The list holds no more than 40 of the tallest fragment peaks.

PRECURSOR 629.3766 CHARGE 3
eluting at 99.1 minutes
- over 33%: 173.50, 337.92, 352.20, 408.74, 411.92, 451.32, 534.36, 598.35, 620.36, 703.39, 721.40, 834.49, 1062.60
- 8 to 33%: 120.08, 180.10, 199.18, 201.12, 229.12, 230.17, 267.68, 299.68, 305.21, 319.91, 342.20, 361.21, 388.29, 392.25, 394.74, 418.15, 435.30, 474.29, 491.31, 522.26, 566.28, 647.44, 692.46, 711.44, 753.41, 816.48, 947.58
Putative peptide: [TMTpro]-SVETLLDLIM[Oxidation]K[TMTpro] - 99%
Mods: a TMTpro tag on the N-terminus, oxidation on M10 and a TMTpro tag on K11
Chemical formula: C72[13C]14H150N14[15N]4O25S
Bond coverage: 10 of 10
From protein: Ras-related protein Rab-27B (Rab27b, Q99P74)
Protein positions: 173-183
Organism: Rattus norvegicus
Precursor neutral mass: 1885.108 Da
Residues whose order the peaks leave open: none
Peak identities:
VE-CO internal: 201.12
VE internal: 229.12
y2-CH4SO^2: 267.68
y2^2: 299.68
intact tag: 305.21
LLD internal: 342.20
b1: 392.25
y1: 451.32
b2: 491.31
y2-CH4SO: 534.36
y2: 598.35
b3: 620.36
y3-CH4SO: 647.44
b4-H2O: 703.39
y3: 711.44
b4: 721.40
b5-H2O: 816.48
b5: 834.49
b6: 947.58
b7: 1062.60

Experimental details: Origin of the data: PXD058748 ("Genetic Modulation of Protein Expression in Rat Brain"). This one is from Rattus norvegicus. Conditions of this sample: material: whole brain. The peptides result from digestion with trypsin. Which instrument and fragmentation? Orbitrap Fusion and HCD.